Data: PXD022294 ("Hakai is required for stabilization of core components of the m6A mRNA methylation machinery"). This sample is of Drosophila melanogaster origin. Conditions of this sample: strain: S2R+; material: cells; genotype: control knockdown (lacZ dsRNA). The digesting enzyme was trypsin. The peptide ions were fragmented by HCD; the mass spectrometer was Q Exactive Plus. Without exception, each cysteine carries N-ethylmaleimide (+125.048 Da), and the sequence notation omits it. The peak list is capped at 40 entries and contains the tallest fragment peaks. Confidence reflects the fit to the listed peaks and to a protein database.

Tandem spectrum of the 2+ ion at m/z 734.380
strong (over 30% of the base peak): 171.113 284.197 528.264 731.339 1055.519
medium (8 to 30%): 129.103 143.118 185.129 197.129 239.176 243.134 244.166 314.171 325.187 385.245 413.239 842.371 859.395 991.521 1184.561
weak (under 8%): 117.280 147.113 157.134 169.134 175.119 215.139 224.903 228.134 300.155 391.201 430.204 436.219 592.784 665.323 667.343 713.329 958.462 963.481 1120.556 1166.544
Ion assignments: 1055.519 y9, 528.264 y9++, 731.339 y6, 171.113 b2, 284.197 b3, 991.521 y9-CH4SO, 325.187 internal PVQ, 413.239 b4, 243.134 internal IE, 1184.561 y10, 129.103 y1-H2O, 143.118 a2, 859.395 y7, 842.371 y7-NH3, 197.129 internal PV, 385.245 a4, 185.129 internal AI, 314.171 internal AIE, 244.166 y2, 958.462 y8, 667.343 y6-CH4SO, 169.134 internal PV-CO, 215.139 internal IE-CO, 391.201 y3, 157.134 internal AI-CO, 592.784 y10++, 228.134 internal VQ, 147.113 y1, 1120.556 y10-CH4SO, 665.323 internal PVQPQD, 1166.544 y10-H2O, 713.329 y6-H2O, 430.204 y7++
Best hit: VAIEPVQPQDM(+15.99)PK 0.99
Intensity explained: 92%
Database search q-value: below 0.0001